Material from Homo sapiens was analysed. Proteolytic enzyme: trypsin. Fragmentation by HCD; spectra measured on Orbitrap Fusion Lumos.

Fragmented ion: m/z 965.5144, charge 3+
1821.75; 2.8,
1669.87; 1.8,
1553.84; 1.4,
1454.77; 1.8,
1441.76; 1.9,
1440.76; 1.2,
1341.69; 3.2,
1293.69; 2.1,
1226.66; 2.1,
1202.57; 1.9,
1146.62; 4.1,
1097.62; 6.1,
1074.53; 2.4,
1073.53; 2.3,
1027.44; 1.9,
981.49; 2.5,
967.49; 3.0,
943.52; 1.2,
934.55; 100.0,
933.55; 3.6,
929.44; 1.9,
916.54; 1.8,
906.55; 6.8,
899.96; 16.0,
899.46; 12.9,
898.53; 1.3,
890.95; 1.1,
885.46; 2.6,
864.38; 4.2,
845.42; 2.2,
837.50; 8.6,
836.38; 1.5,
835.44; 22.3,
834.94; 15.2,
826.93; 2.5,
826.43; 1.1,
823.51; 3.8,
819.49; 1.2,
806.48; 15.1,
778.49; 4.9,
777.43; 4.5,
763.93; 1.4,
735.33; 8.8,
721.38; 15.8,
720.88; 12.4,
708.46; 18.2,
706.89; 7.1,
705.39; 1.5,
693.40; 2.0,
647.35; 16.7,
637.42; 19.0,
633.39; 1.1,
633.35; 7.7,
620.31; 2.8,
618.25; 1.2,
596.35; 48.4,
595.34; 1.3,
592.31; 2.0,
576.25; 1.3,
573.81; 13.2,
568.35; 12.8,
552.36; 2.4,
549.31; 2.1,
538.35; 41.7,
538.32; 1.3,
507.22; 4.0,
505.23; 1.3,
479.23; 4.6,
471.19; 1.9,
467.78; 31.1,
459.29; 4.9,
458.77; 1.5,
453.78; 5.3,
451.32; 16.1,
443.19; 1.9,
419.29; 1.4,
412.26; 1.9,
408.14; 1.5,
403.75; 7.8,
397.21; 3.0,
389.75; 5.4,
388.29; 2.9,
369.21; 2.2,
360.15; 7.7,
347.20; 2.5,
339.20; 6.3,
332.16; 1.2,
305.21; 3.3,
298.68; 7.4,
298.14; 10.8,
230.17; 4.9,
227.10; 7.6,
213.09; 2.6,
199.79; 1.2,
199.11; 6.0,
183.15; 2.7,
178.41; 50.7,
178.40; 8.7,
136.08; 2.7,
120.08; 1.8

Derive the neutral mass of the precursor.
A neutral mass of 2893.521 Da follows from (m/z − 1.00728) × 3.

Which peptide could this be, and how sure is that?
- (tmtpro)-PGHPLQPDFFLDEYPEAVSK(tmtpro), 99%

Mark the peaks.
y1	451.32
y2	538.35
y3	637.42
y4	708.46
y5	837.50
y7	1097.62
y7^2+	549.31
y8	1226.66
y9	1341.69
y10	1454.77
b2	459.29
b3	596.35
b3^2+	298.68
b4	693.40
b4^2+	347.20
b5	806.48
b5^2+	403.75
b6	934.55
b6^2+	467.78
b8	1146.62
b8^2+	573.81
b9	1293.69
b9^2+	647.35
b10	1440.76
b10^2+	720.88
b11	1553.84
b11^2+	777.43
b12^2+	834.94
b13^2+	899.46
y5-H2O	819.49
b6-H2O	916.54
b6-H2O^2+	458.77
b12-NH3^2+	826.43
b13-NH3^2+	890.95
a3	568.35
a5	778.49
a6	906.55
internal PE-CO	199.11
internal PD	213.09
internal PE	227.10
internal PEA	298.14
internal PLQ	339.20
internal PDF	360.15
internal PEAV	397.21
internal DEY	408.14
internal FLDE	505.23
internal PDFF	507.22
internal PDFFL	620.31
internal PDFFLD	735.33
imm F	120.08
imm Y	136.08
whole tag	305.21
b10^2+ isotope	721.38
b12^2+ isotope	835.44
b13^2+ isotope	899.96
b10 isotope	1441.76